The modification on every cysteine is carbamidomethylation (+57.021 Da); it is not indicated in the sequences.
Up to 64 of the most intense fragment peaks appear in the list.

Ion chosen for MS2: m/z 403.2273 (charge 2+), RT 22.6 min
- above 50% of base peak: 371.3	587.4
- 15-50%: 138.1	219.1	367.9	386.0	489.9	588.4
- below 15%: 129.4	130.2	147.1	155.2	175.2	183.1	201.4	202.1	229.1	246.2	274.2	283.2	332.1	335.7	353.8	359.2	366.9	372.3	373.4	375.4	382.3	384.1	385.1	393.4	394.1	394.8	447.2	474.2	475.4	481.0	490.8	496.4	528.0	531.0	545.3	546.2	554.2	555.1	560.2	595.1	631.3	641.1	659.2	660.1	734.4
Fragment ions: 147.1: y1 +K | 246.2: y2 +V | 359.2: y3 +I | 474.2: y4 +D | 587.4: y5 +L | 734.4: y6 +M[Oxidation] | 367.9: y6^2 | 219.1: b2 +AM[Oxidation] | 332.1: b3 +L | 447.2: b4 +D | 560.2: b5 +I | 659.2: b6 +V | 631.3: a6 | 588.4: y5 13C | 660.1: b6 13C
Putative peptide: AM[Oxidation]LDIVK [99%]
Calculated monoisotopic mass: 804.4415 Da
Mass error: -1.8 ppm
Intensity explained: 47%
Backbone bonds with an ion: 6 of 6
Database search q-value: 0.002
Organism: Mus musculus

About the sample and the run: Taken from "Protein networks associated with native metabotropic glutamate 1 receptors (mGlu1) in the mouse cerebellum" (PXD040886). The sample under study is from Mus musculus. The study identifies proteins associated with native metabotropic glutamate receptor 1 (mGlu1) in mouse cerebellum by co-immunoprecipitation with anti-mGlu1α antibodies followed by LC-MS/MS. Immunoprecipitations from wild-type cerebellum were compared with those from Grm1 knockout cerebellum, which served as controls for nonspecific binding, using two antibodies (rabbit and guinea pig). Protease used: trypsin. Instrument: LTQ Orbitrap, CID. Low-resolution MS/MS; allow 0.5 m/z on fragment masses.